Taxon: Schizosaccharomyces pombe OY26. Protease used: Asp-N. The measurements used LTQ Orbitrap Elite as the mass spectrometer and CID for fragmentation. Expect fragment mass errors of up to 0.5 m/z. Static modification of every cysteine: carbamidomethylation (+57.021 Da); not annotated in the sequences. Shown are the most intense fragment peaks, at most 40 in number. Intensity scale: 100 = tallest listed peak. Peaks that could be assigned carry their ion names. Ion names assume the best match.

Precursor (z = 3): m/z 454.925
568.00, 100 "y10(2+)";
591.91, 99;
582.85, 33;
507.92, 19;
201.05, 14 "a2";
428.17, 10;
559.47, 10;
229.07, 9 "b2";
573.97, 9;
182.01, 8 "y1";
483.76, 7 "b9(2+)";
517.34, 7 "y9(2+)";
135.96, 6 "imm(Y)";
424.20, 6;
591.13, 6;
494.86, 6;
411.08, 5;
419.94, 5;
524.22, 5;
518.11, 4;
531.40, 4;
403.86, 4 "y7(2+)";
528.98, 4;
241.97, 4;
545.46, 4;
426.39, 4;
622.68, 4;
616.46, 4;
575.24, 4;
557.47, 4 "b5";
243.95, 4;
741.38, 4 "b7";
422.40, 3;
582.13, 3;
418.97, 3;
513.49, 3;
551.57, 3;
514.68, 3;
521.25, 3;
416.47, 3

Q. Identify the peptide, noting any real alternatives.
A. DLTVKLAKPTNY, 95%

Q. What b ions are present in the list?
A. b2, b5, b7 and b9.

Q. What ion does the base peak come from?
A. Ion y10(2+) is the peak at m/z 568.00: the last 10 residues (TVKLAKPTNY), charge 2+.